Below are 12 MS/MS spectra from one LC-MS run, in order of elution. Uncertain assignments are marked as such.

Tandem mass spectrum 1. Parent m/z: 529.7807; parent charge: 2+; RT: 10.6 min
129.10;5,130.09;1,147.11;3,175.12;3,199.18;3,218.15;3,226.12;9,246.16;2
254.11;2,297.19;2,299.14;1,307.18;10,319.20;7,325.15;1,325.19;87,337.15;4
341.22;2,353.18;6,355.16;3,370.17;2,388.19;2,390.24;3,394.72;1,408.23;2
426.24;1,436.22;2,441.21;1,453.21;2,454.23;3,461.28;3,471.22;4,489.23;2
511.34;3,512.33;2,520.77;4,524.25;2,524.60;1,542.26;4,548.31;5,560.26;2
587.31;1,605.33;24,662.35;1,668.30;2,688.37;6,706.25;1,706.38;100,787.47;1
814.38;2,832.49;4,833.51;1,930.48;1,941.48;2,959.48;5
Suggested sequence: VN[-17.0265]GVTGSAATAK - favoured
Assigned peaks:
706.38	y_8
325.19	a_4
605.33	y_7
226.12	a_3
319.20	y_3
688.37	y_8-H2O
353.18	b_4
129.10	y_1-H2O
959.48	y_11
548.31	y_6
520.77	precursor-H2O++
390.24	y_4
454.23	b_5
355.16	int N[-17.0265]GVT
461.28	y_5
218.15	y_2
147.11	y_1
436.22	b_5-H2O
254.11	b_3
941.48	y_11-H2O
587.31	y_7-H2O
426.24	a_5
130.09	y_1-NH3

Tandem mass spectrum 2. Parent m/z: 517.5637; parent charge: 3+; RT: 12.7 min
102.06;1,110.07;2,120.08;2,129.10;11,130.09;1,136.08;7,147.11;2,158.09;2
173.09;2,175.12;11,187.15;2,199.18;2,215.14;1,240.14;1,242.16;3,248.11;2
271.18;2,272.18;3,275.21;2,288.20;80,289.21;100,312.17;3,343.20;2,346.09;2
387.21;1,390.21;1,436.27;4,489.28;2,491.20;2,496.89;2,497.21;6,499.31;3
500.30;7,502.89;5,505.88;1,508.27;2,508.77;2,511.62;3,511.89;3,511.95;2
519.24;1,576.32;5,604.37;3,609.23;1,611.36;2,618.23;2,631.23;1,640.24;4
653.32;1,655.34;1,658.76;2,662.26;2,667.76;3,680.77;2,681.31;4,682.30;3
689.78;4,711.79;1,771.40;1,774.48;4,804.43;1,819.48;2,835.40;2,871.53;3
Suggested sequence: not identified

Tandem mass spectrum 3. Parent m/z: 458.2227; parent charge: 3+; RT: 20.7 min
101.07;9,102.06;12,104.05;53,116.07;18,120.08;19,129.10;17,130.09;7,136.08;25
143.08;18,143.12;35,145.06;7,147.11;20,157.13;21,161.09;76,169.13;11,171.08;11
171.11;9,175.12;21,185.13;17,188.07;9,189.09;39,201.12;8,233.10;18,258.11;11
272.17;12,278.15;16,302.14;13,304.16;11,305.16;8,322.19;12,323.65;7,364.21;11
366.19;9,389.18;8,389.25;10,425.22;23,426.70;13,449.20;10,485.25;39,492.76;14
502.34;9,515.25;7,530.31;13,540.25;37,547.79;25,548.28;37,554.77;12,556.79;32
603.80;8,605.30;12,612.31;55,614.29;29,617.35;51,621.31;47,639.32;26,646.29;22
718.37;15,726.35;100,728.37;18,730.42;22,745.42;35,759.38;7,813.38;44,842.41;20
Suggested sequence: MEQK[+14.0157]DIEYFR - probable
Monoisotopic mass: 1371.6493 Da
Share of listed intensity explained: 37%
Bond coverage: 9 of 9
Assigned peaks:
612.31	y_9-H2O++
104.05	imm M
621.31	y_9++
485.25	y_3
548.28	y_8-NH3++
556.79	y_8++
614.29	y_4
547.79	y_8-H2O++
136.08	imm Y
646.29	b_5
175.12	y_1
842.41	y_6
120.08	imm F
233.10	a_2
492.76	y_7++
102.06	imm E
322.19	y_2
101.07	imm Q
305.16	y_2-NH3
759.38	b_6
515.25	int EQK[+14.0157]D
323.65	b_5++

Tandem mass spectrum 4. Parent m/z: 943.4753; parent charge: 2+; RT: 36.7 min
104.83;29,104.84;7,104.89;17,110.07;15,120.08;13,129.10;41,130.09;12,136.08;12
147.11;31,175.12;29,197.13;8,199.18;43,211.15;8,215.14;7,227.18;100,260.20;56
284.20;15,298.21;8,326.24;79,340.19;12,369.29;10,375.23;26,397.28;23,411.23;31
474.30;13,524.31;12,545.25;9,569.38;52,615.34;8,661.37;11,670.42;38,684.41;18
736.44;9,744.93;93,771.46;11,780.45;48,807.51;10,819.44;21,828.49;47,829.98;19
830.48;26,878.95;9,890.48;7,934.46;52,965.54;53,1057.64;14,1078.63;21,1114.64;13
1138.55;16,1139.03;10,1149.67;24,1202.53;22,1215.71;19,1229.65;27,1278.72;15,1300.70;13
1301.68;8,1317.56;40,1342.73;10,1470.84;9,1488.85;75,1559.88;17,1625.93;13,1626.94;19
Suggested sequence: not identified

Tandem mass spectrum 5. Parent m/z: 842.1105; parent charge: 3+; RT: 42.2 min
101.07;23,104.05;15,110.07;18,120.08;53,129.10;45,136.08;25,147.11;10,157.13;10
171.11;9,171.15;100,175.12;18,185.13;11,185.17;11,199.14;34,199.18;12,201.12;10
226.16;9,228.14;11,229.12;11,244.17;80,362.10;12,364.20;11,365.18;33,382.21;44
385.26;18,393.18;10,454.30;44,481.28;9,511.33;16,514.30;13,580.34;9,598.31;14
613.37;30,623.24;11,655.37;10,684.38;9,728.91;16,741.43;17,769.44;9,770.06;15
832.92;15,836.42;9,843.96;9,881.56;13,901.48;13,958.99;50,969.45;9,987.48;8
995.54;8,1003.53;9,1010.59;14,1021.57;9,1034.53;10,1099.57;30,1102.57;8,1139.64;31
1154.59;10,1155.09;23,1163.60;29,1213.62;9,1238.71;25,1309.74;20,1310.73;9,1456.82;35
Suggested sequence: VVQN[-17.0265]AIDDMVFAVEEGKEIPLPK - favoured
Assigned peaks:
171.15	a_2
244.17	y_2
120.08	imm F
958.99	y_17++
129.10	y_1-H2O
454.30	y_4
1456.82	y_13
199.14	b_2
1139.64	y_10
1099.57	y_20++
1163.60	y_21++
1238.71	y_11
101.07	imm Q
1155.09	y_21-NH3++
1309.74	y_12
728.91	y_13++
104.05	imm M
1010.59	y_9
901.48	y_16++
881.56	y_8
362.10	int DDM
185.13	int AI
228.14	int VQ
229.12	int ID
147.11	y_1
1154.59	y_21-H2O++
157.13	int AI-CO
201.12	int ID-CO
655.37	y_12++
226.16	y_2-H2O
969.45	b_9
843.96	y_15++
769.44	y_14-H2O++
836.42	precursor-NH3+++
171.11	int AV

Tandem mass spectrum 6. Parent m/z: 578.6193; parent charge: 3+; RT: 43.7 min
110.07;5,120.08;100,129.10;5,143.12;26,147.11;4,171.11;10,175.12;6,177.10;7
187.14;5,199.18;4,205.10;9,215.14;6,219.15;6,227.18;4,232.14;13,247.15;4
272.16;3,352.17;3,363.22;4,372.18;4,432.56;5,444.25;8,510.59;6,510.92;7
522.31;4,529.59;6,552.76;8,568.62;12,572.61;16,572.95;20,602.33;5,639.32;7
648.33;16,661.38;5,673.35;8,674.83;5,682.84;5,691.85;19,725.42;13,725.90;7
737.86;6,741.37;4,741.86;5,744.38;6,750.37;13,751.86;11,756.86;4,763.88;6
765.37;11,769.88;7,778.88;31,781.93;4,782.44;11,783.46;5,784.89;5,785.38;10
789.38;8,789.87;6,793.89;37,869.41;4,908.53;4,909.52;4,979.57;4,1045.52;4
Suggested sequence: unassigned

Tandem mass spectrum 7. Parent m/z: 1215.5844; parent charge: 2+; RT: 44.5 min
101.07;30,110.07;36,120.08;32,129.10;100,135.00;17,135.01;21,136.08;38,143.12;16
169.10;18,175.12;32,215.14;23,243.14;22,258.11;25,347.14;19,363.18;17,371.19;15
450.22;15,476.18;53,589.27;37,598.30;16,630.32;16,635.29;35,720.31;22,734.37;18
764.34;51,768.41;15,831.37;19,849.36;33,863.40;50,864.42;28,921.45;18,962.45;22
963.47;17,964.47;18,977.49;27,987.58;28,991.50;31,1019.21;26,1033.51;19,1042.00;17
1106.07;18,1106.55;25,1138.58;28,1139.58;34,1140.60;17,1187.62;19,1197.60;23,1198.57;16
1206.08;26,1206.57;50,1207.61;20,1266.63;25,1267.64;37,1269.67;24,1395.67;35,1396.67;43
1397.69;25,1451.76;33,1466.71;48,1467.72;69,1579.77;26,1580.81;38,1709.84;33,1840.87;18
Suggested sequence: SMQELMELAEQFKVENASGMR via the M+2 peak - secure
Monoisotopic mass: 2427.1233 Da
Share of listed intensity explained: 46%
Bond coverage: 16 of 20
Assigned peaks:
476.18	b_4
764.34	y_7
1206.57	precursor-NH3++ isotope
863.40	y_8
1466.71	y_13
1396.67	y_12 isotope
1267.64	y_11 isotope
589.27	b_5
1395.67	y_12
635.29	y_6
1139.58	y_10 isotope
849.36	b_7
175.12	y_1
120.08	imm F
991.50	y_9
101.07	imm Q
1138.58	y_10
1579.77	y_14
1206.08	precursor-NH3++
1266.63	y_11
720.31	b_6
962.45	b_8
347.14	b_3
363.18	y_3
450.22	y_4
371.19	int QEL

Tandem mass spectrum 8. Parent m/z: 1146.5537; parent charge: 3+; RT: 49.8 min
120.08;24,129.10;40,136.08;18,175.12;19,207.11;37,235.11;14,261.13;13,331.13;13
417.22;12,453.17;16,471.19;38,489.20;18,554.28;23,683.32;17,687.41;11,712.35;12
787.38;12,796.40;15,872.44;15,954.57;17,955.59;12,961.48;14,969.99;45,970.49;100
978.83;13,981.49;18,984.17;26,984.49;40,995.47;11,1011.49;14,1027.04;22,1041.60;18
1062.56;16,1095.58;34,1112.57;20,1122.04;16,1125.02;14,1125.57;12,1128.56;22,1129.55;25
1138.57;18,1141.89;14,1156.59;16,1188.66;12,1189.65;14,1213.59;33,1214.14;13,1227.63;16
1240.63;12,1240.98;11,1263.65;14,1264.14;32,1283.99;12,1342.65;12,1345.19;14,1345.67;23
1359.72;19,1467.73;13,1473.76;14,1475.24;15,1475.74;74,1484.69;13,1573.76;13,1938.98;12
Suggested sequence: ASGN[+0.9840]GTPYYTNSTALPVGLTEDVFNALEHQNR - probable
Monoisotopic mass: 3436.6171 Da
Share of listed intensity explained: 40%
Bond coverage: 15 of 31
Assigned peaks:
970.49	y_17++ isotope
969.99	y_17++
471.19	b_6-H2O
1264.14	y_23++ isotope
120.08	imm F
554.28	y_4
1128.56	y_9
1112.57	y_20++
175.12	y_1
981.49	y_8
489.20	b_6
136.08	imm Y
683.32	y_5
1227.63	y_10
1475.24	y_26++
796.40	y_6
961.48	y_17-NH3++
1345.19	y_24++
1263.65	y_23++
331.13	b_4
1342.65	y_11
417.22	y_3
1938.98	y_17

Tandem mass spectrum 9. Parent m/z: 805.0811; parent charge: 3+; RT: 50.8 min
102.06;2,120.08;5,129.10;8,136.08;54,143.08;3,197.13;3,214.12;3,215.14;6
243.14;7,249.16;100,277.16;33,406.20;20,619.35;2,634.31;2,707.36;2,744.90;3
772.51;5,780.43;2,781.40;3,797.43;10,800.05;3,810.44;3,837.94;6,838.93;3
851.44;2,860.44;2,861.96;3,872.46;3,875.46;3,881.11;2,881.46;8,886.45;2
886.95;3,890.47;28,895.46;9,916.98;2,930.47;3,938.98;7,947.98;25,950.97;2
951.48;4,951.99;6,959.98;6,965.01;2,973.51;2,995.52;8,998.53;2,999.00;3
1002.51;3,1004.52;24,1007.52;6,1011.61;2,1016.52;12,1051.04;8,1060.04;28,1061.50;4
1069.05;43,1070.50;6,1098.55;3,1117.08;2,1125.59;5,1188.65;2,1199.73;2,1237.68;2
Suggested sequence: YIELDGEGAIDAIKDKLLAQLS, carrying a calcium ion in place of two protons (+37.947 Da) at an undetermined site - uncertain
Assigned peaks:
249.16	a_2
136.08	imm Y
1069.05	y_20++
277.16	b_2
890.47	y_17++
1060.04	y_20-H2O++
947.98	y_18++
1004.52	y_19++
406.20	b_3
797.43	y_15++
881.46	y_17-H2O++
995.52	y_19-H2O++
938.98	y_18-H2O++
243.14	int IE
215.14	int IE-CO
772.51	y_7
1125.59	y_21++
861.96	y_16++
1237.68	y_11
1117.08	y_21-NH3++
634.31	b_5
619.35	y_11++
102.06	imm E

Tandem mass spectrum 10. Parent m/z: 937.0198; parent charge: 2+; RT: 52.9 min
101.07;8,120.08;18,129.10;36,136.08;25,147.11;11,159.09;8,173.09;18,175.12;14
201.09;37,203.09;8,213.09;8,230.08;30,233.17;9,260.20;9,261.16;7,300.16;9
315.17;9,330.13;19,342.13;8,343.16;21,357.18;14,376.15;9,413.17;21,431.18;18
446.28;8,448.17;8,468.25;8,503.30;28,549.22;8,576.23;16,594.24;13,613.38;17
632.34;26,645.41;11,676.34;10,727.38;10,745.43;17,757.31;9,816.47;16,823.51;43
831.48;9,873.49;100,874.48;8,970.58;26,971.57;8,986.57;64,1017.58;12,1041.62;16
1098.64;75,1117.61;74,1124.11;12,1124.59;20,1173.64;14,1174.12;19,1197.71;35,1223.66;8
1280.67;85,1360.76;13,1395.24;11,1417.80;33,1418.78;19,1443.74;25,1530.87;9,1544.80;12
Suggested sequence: NN[+0.9840]ILGYVGAFPIPEVIR - uncertain; alternatively N[+0.9840]NILGYVGAFPIPEVIR - uncertain
Assigned peaks, taking the likeliest candidate:
1098.64	y_10
823.51	y_7
1197.71	y_11
1417.80	y_13
230.08	b_2
970.58	y_8
136.08	imm Y
343.16	b_3
120.08	imm F
613.38	y_5
1041.62	y_9
175.12	y_1
1360.76	y_12
676.34	b_6
315.17	a_3
1530.87	y_14

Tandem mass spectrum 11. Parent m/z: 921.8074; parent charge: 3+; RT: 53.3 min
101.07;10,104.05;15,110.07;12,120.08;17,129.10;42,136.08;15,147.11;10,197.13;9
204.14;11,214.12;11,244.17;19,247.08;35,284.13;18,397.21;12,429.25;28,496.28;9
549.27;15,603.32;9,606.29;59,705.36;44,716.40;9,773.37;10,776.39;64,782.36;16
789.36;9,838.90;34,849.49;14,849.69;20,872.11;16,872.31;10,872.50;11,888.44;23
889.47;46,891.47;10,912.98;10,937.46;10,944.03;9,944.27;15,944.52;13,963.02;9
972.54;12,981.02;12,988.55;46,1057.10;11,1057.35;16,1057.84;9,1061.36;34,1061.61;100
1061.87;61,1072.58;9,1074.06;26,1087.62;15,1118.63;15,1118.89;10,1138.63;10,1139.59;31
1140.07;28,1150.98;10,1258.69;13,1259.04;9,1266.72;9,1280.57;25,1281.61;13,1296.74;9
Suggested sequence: GVDTLMGEQVEVPADLVVLAVGAESSR plus a sodium ion in place of a proton (+21.982 Da), site not determined - uncertain
Assigned peaks:
776.39	y_8
606.29	y_6
988.55	y_10
889.47	y_9
705.36	y_7
129.10	a_2
1139.59	y_22++
1074.06	y_21++
549.27	y_5
1087.62	y_11
104.05	imm M
397.21	int EVPA
981.02	y_19++
101.07	imm Q

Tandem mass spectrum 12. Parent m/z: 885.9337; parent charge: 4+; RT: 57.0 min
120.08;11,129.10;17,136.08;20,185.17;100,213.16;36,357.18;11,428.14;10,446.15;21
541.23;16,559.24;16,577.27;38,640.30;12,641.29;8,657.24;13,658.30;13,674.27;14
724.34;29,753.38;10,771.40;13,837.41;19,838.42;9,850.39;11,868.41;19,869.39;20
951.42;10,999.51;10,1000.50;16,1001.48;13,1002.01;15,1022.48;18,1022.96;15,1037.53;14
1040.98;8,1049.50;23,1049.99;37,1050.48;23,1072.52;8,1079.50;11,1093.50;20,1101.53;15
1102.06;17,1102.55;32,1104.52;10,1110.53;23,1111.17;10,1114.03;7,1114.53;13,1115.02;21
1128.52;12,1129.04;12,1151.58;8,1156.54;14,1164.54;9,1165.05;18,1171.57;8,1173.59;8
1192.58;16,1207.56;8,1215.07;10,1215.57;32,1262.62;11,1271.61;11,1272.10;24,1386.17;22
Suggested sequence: VIDDNTIDIITTEPYGLVMNLATYIFPMDSK plus a potassium ion in place of a proton (+37.956 Da), site not determined - uncertain
Assigned peaks:
185.17	a_2
577.27	y_5
213.16	b_2
724.34	y_6
446.15	int DDNT
869.39	b_8-NH3
136.08	imm Y
868.41	b_8-H2O
837.41	y_7
129.10	y_1-H2O
1000.50	y_8
1101.53	y_9
658.30	b_6
771.40	b_7
1114.53	y_19++ isotope
640.30	b_6-H2O
1271.61	y_22++
1262.62	y_22-H2O++
120.08	imm F
999.51	b_9
753.38	b_7-H2O
1215.07	y_21++
1164.54	y_20++
641.29	b_6-NH3
1114.03	y_19++

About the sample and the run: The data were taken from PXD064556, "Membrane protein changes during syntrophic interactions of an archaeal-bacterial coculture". The study covers Nitratidesulfovibrio vulgaris str. Hildenborough and Methanococcus maripaludis S2. Sample details: material: whole cells; medium: CCMA medium, anaerobic, 37 °C; time: stationary phase. The digest was prepared with trypsin. Instrument used: Orbitrap Exploris 480. Fragmentation used: HCD.